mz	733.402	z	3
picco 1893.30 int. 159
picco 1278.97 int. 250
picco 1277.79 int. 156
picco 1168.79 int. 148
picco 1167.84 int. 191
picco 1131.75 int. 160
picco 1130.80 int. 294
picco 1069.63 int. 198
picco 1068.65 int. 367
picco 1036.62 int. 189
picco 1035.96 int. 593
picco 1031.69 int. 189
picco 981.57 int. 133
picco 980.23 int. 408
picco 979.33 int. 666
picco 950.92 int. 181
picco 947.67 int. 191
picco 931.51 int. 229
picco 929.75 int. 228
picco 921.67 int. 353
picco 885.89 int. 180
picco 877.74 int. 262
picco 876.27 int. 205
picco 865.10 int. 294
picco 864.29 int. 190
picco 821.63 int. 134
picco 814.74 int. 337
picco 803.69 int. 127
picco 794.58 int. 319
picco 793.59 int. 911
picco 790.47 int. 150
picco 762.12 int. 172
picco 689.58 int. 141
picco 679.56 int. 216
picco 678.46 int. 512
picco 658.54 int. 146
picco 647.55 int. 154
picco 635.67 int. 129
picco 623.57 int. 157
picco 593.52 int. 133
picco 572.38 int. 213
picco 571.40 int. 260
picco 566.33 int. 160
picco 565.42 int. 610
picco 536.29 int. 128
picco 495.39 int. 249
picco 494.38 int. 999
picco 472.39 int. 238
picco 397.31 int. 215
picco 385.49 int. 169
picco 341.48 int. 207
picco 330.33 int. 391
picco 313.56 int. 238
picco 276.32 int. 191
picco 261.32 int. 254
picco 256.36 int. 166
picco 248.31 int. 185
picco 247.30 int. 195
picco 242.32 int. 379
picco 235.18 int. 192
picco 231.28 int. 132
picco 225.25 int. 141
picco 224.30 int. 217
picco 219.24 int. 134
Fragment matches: 494.38 is y4, 793.59 is y7, 979.33 is y17^2, 565.42 is y5, 1035.96 is y18^2, 678.46 is y6, 242.32 is b2, 1068.65 is y9, 921.67 is y8, 814.74 is y14^2, 794.58 is y7 M+1, 1130.80 is b10, 571.40 is b5, 495.39 is y4 M+1, 472.39 is b4, 929.75 is y16^2, 224.30 is b2-18, 679.56 is y6 M+1, 397.31 is y3, 341.48 is b3, 1069.63 is y9 M+1, 1167.84 is y10, 864.29 is y15^2, 1031.69 is b9, 762.12 is y13-18^2, 566.33 is y5 M+1, 1131.75 is b10 M+1, 1277.79 is b11, 1168.79 is y10 M+1, 658.54 is b6
Peptide matches:
* KLVMVSLMEVFKDIAPSYK (prob. 0.99)
Modifications: none
Chemical formula: C102H168N22O27S2
Calculated monoisotopic mass: 2197.1891 Da
Cleavages seen: 14 of 18
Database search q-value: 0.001
Protein: Nucleolar complex protein 3 homolog (NOC3L, A0A8V0Z576)
Position in protein: 254-272

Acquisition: The sample was prepared from Gallus gallus. The study uses SILAC-based quantitative proteomics to characterise the protein composition of the mitotic chromosome scaffold in chicken cells. Heavy-labelled (Arg10/Lys8) and light samples are mixed and measured together, so each run holds several conditions. SILAC labelling (Arg10, Lys8), chromosome scaffold isolation; LC-MS/MS on LTQ Orbitrap Velos with CID and ion trap MS2. Proteins were proteolysed with trypsin. Data were collected on LTQ Orbitrap Velos. Fragment masses are of low resolution, good to about 0.5 m/z.